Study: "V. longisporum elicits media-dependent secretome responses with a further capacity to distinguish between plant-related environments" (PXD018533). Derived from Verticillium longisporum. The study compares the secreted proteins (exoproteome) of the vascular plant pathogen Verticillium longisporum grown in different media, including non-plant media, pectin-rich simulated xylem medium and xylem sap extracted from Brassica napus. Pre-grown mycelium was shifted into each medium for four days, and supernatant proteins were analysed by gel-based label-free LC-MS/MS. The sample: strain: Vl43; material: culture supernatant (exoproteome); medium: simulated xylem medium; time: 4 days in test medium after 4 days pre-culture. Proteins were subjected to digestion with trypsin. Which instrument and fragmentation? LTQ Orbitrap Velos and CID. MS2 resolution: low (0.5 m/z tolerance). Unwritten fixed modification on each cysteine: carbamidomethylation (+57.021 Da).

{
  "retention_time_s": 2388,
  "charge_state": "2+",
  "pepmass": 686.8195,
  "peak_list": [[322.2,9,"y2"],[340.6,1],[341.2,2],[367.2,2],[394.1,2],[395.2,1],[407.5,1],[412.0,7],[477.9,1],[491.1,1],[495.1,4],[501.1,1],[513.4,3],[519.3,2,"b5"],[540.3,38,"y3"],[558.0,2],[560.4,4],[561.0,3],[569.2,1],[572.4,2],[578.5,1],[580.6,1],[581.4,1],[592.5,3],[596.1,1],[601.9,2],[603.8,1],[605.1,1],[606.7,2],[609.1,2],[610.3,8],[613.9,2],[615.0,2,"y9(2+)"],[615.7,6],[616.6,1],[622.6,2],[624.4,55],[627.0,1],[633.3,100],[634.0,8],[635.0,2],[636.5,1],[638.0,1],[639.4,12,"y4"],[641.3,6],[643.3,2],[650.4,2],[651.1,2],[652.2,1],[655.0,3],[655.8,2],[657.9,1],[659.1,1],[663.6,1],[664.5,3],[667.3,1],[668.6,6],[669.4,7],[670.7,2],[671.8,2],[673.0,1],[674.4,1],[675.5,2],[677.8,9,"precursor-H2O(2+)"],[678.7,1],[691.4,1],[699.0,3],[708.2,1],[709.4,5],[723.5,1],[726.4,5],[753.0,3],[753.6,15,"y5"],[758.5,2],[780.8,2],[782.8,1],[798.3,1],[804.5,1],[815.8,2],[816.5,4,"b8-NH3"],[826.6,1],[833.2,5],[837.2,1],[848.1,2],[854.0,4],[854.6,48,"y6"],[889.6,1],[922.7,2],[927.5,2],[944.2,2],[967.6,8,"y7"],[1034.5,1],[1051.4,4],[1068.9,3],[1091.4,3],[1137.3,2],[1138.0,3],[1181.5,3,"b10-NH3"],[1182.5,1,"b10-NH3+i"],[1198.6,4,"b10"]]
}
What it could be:
1) GSCTLTNVW[Dioxidation]FR (very likely)
Mods: dioxidation on W9
Chemical formula: C59H89N17O19S